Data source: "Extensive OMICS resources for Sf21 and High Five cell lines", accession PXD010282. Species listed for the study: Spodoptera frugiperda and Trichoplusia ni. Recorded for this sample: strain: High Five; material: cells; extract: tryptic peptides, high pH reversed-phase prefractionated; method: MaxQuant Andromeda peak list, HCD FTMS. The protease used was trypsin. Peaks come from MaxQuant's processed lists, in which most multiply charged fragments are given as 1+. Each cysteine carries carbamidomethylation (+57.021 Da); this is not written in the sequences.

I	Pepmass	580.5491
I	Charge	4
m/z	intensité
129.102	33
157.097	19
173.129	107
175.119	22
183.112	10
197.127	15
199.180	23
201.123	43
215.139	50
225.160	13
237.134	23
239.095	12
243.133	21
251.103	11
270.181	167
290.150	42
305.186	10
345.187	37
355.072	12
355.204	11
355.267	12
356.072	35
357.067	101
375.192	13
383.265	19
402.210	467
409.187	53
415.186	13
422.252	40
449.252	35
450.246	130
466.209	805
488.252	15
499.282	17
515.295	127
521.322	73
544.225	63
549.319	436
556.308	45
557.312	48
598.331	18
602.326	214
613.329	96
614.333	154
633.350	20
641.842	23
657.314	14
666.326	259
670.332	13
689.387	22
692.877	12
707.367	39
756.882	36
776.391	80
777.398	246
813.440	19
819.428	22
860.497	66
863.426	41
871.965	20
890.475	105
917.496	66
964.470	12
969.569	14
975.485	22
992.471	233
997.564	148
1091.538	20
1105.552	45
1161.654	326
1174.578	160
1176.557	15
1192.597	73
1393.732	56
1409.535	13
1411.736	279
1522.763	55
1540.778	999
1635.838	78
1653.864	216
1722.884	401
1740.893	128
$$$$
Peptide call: LAQHVPTLHPTSEELSIGSM[Oxidation]R (high)
Formula: C99H163N29O33S
Calculated mass: 2318.1689 Da
Matched intensity: 69%
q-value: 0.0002
Neutral mass: 2318.167 Da
Annotation:
1540.778,b14
466.209,y4
402.210,y4-CH4SO
549.319,b5
1722.884,b16-H2O
1411.736,b13
666.326,y6
1653.864,b15
602.326,y6-CH4SO
997.564,b9
450.246,b4
1740.893,b16
515.295,y5-CH4SO
173.129,int. LS-CO
1635.838,b15-H2O
521.322,a5
860.497,b8
544.225,int. PTSEE
1393.732,b13-H2O
1522.763,b14-H2O
409.187,y3
215.139,int. TL
201.123,int. LS
290.150,y5 2+
422.252,a4
345.187,y3-CH4SO
449.252,int. PTLH
237.134,int. HV
641.842,b12 2+
175.119,y1
243.133,int. EL
598.331,b11 2+
499.282,b9 2+
197.127,int. VP
969.569,a9
657.314,int. PTSEEL
415.186,int. PTSE
183.112,int. LS-H2O